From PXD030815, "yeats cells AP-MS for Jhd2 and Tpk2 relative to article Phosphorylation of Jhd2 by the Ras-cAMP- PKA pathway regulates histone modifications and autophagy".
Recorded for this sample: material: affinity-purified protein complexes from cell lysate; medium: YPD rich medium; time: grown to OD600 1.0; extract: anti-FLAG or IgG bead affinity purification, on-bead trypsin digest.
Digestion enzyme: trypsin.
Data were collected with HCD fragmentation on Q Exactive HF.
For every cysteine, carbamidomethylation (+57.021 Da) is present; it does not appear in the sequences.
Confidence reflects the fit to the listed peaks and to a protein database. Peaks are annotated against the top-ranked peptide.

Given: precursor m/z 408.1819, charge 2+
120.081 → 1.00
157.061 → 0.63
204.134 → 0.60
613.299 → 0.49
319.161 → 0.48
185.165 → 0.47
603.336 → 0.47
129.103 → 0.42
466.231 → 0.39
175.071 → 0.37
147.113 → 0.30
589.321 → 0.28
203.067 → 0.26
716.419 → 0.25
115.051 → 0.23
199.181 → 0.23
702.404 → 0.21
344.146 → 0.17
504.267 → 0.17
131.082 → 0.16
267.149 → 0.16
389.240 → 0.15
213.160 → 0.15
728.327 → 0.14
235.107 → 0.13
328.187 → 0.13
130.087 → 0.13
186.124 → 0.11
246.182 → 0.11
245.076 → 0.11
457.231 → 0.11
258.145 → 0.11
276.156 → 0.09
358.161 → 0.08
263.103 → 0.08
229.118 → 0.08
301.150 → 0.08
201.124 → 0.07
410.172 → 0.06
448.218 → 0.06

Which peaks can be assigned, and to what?
120.081 → immonium F
129.103 → y1-H2O
130.087 → y1-NH3
147.113 → y1
175.071 → a2
186.124 → y2-H2O
203.067 → b2
204.134 → y2
235.107 → int(DF-CO)
263.103 → int(DF)
301.150 → y3-H2O
319.161 → y3
410.172 → int(DFF)
448.218 → y4-H2O
466.231 → y4
613.299 → y5
728.327 → y6

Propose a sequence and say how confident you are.
SDFFDGK, 99%

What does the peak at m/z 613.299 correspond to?
The m/z 613.299 peak is y5, meaning the last 5 residues (FFDGK), charge 1+.

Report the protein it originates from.
Ribosome-associated molecular chaperone SSB2 (SSB2, P40150), residues 354 to 360; the same sequence is also encoded elsewhere (other genes: 1).